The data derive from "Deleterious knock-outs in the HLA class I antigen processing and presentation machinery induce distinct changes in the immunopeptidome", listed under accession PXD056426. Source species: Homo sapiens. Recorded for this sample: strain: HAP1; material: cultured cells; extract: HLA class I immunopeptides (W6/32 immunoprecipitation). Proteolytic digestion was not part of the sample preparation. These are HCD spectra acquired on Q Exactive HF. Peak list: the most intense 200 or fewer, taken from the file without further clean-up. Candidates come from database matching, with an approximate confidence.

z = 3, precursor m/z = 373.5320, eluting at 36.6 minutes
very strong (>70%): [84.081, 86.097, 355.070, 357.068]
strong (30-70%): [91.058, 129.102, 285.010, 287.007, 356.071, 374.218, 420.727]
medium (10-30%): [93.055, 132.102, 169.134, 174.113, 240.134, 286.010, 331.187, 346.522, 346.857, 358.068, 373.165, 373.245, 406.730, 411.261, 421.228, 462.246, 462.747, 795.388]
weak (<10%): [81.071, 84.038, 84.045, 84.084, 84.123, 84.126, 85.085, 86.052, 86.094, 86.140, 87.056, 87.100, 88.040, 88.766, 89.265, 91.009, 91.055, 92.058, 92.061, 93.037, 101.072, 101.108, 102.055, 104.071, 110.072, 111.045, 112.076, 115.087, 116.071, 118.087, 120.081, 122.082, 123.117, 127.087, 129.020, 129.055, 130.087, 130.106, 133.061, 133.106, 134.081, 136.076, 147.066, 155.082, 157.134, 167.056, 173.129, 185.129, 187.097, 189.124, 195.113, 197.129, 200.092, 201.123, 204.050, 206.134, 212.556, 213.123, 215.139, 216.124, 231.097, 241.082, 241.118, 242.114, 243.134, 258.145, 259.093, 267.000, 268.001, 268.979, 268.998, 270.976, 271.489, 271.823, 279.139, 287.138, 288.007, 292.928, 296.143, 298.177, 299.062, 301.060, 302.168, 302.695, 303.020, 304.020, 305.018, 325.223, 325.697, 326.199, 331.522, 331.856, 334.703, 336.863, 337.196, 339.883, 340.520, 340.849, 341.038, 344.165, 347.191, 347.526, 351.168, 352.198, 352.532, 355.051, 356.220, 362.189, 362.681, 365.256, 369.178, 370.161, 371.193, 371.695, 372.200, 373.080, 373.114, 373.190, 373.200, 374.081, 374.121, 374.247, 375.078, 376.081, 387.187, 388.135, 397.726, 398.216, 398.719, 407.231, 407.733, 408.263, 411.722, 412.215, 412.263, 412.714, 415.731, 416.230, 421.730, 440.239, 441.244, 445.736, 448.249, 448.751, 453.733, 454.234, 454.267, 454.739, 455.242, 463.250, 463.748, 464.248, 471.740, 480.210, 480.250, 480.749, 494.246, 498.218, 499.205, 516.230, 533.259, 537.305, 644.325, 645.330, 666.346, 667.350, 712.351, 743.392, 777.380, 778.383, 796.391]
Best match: KEEEKPVM(ox)L, near certain, 99%
Elemental formula: C48H83N11O17S
Monoisotopic mass: 1117.5689 Da
Precursor error: +4.7 ppm
Bond coverage: 7 of 8
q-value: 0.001
Precursor neutral mass: 1117.574 Da
Order not shown by the fragments: K1-E2
Peaks accounted for: 84.05 = imm E-H2O | 84.08 = imm K-NH3 | 86.10 = imm L/I | 87.10 = imm L/I+i | 101.11 = a1 | 102.06 = imm E | 132.10 = y1 | 133.11 = y1+i | 215.14 = y2-CH4SO | 240.13 = b2-H2O | 241.12 = b2-NH3 | 258.15 = b2 | 279.14 = y2 | 325.22 = internal KPV | 344.17 = internal PVM(ox) | 352.20 = prec-CH4SO³⁺ | 352.53 = prec-CH4SO³⁺+i | 362.19 = b6-H2O²⁺ | 362.68 = b6-NH3²⁺ | 369.18 = b3-H2O | 370.16 = b3-NH3 | 371.19 = b6²⁺ | 371.70 = b6²⁺+i | 387.19 = b3 | 388.14 = internal EEE | 411.26 = y4-CH4SO | 411.72 = b7-H2O²⁺ | 412.22 = b7-NH3²⁺ | 412.26 = y4-CH4SO+i | 412.71 = b7-NH3²⁺+i | 420.73 = b7²⁺ | 421.23 = b7²⁺+i | 421.73 = b7²⁺+2i | 454.27 = internal EKPV | 494.25 = b8²⁺ | 498.22 = b4-H2O | 499.21 = b4-NH3 | 516.23 = b4 | 644.33 = b5 | 645.33 = b5+i